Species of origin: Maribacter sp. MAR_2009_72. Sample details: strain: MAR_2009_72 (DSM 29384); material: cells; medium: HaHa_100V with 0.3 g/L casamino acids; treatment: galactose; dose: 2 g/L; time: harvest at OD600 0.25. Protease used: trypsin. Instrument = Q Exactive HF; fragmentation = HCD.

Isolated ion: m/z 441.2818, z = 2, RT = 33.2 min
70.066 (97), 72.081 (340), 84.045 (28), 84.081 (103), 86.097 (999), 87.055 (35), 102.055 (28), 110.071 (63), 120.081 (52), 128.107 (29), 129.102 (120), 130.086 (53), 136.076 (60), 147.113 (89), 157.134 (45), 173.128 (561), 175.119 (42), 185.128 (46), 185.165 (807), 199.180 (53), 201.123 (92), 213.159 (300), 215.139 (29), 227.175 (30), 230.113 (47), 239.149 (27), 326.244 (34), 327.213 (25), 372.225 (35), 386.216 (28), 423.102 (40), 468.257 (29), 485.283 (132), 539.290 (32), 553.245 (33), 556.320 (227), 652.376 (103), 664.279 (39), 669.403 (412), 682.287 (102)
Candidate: VILAVRPN
Confidence: 99%
Mods: none; Formula: C40H72N12O10; Calculated mass: 880.5494 Da; Precursor error: -0.4 ppm; Share of listed intensity explained: 70%; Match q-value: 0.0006; Precursor neutral mass: 880.549 Da; Order not shown by the fragments: V1-I2, P7-N8
Assigned peaks: y2 = 230.11, y3 = 386.22, y4 = 485.28, y5 = 556.32, y6 = 669.40, b2 = 213.16, b3 = 326.24, y4-NH3 = 468.26, y5-NH3 = 539.29, y6-NH3 = 652.38, a2 = 185.17, internal LA-CO = 157.13, internal LA = 185.13, internal IL-CO = 199.18, internal IL = 227.18, internal AVR = 327.21, immonium P = 70.07, immonium V = 72.08, immonium L/I = 86.10, immonium N = 87.06